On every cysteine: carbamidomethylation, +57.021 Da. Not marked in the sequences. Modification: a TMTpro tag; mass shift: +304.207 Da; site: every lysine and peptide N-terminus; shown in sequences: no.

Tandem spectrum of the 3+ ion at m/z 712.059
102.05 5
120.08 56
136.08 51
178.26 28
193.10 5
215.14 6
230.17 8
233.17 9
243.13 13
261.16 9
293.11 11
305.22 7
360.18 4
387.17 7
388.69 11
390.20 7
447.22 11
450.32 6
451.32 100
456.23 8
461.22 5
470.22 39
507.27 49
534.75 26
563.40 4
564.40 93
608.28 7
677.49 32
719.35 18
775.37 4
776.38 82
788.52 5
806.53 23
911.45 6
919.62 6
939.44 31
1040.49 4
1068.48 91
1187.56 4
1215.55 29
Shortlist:
1) SDPDGYEFLEILK 0.99
Modified residues: only the fixed ones; Molecular formula: C86[13C]14H154N16[15N]4O30; Intensity explained: 81%; Backbone bonds with an ion: 10 of 12; Protein: Calsequestrin-2 (Casq2, O09161); Position in protein: 277-289; Organism: Mus musculus; Neutral mass: 2133.155 Da; Order taken from the database: S1-D2, P3-D4
Assignments: 102.05 is imm. E, 120.08 is imm. F, 136.08 is imm. Y, 215.14 is int(LE-CO), 233.17 is int(FL-CO), 243.13 is int(LE), 261.16 is int(FL), 293.11 is int(YE), 305.22 is intact tag, 390.20 is int(EFL), 451.32 is y1, 507.27 is b2, 564.40 is y2, 677.49 is y3, 719.35 is b4, 776.38 is b5, 788.52 is y4-H2O, 806.53 is y4, 911.45 is a6, 919.62 is y5, 939.44 is b6, 1040.49 is a7, 1068.48 is b7, 1187.56 is a8, 1215.55 is b8

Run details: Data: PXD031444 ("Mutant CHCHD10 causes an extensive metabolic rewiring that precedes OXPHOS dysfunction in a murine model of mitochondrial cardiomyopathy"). This sample is of Mus musculus origin. Recorded for this sample: material: heart. Proteolysis was carried out with trypsin. Measured on Orbitrap Fusion Lumos (HCD).